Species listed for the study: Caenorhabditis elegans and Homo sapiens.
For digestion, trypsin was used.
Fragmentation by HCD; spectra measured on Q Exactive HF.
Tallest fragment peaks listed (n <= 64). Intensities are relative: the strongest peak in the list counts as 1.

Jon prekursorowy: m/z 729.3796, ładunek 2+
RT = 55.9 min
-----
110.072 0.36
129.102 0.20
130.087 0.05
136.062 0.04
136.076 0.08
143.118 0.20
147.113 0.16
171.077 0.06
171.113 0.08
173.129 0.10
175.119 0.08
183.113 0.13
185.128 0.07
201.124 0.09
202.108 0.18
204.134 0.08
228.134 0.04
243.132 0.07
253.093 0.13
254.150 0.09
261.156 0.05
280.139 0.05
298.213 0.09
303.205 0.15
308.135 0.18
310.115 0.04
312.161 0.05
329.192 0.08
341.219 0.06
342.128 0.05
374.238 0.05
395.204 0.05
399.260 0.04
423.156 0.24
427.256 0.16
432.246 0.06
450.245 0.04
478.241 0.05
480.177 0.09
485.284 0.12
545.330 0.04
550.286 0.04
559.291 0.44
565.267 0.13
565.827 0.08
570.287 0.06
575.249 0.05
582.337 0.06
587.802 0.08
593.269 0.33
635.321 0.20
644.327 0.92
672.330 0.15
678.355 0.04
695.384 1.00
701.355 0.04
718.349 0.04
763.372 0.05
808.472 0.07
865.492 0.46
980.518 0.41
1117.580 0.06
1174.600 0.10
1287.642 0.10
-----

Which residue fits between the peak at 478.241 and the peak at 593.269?
The residue matching the gap of 115.028 is aspartate (D), residue mass 115.027.

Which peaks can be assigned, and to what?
{"imm(H)": 110.07, "a2": 143.12, "internal-P[Oxidation]G": 171.08, "b2": 171.11, "y1": 175.12, "internal-HD": 253.09, "internal-GPV": 254.15, "internal-P[Oxidation]GH": 308.14, "internal-GHD": 310.12, "y3": 329.19, "a5": 450.25, "b5": 478.24, "y11-H2O²⁺": 550.29, "y11²⁺": 559.29, "y6": 582.34, "y12²⁺": 587.80, "b6": 593.27, "y13-H2O²⁺": 635.32, "y13²⁺": 644.33, "y7-NH3": 678.36, "y7": 695.38, "b8": 763.37, "y8": 808.47, "y9": 865.49, "y10": 980.52, "y11": 1117.58, "y12": 1174.60, "y13": 1287.64}

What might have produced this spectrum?
GLP[Oxidation]GHDGLP[Oxidation]GPVGPR
Certainty: probable, 90%

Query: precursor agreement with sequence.
Calculation gives m/z 729.3784, hence an error of +1.6 ppm.

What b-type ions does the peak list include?
b2, b5, b6 and b8.